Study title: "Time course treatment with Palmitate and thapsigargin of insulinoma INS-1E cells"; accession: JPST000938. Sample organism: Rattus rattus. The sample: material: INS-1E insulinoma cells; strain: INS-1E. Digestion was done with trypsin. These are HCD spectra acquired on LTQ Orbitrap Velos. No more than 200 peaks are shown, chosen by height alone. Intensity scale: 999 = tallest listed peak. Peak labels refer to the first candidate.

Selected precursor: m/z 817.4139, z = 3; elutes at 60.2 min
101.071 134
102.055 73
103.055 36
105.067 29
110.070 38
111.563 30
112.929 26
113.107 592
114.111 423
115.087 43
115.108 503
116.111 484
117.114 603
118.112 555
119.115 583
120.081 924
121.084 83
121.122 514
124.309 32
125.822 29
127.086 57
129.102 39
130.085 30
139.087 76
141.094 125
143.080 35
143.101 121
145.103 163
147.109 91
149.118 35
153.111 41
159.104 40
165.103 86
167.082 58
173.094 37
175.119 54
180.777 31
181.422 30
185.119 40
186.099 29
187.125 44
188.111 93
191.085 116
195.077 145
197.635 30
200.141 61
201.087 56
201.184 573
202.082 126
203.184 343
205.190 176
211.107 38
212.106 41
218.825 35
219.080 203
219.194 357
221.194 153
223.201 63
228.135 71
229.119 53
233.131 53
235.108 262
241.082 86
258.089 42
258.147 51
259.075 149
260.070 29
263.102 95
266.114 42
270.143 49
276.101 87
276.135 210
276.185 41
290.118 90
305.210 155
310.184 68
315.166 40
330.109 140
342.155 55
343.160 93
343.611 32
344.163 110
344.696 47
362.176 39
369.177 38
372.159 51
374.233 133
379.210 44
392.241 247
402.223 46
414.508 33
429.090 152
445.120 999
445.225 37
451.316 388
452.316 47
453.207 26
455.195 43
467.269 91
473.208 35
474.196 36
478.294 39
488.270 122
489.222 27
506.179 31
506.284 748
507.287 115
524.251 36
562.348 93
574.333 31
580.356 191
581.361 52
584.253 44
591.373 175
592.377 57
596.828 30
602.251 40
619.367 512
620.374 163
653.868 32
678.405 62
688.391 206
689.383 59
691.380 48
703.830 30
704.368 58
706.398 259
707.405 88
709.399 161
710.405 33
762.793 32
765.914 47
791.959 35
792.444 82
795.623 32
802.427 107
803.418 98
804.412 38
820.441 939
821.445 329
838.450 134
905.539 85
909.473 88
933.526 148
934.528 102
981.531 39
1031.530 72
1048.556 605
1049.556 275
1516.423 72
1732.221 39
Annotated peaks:
451.32 → y1 +K(+304.21)
580.36 → y2 +E
709.40 → y3 +E
838.45 → y4 +E
909.47 → y5 +A
392.24 → b1 +(+304.21)-S
506.28 → b2 +N
619.37 → b3 +L
706.40 → b4 +S
820.44 → b5 +N
933.53 → b6 +I
1048.56 → b7 +D
562.35 → y2-H2O
691.38 → y3-H2O
488.27 → b2-H2O
688.39 → b4-H2O
802.43 → b5-H2O
803.42 → b5-NH3
1031.53 → b7-NH3
478.29 → a2
591.37 → a3
678.41 → a4
792.44 → a5
905.54 → a6
290.12 → int. M(+15.99)AA
315.17 → int. NLS
343.16 → int. NID
101.07 → immonium Q
102.06 → immonium E
305.21 → intact tag
113.11 → tag reporter
114.11 → tag reporter
115.11 → tag reporter
116.11 → tag reporter
117.11 → tag reporter
118.11 → tag reporter
119.12 → tag reporter
121.12 → tag reporter
452.32 → y1 M+1
507.29 → b2 M+1
581.36 → y2 M+1
592.38 → a3 M+1
620.37 → b3 M+1
707.41 → b4 M+1
710.41 → y3 M+1
804.41 → b5-NH3 M+1
821.45 → b5 M+1
934.53 → b6 M+1
1049.56 → b7 M+1
Leading candidate: (+304.21)-SNLSNIDFQM(+15.99)AAEEEK(+304.21)
Posterior probability: 99%
PTMs: an iTRAQ 8-plex tag on the N-terminus, oxidation on M10 and an iTRAQ 8-plex tag on K16
Chemical formula: C90[13C]14H168N26[15N]2O37S
Cleavages seen: 12 of 15
Precursor neutral mass: 2449.220 Da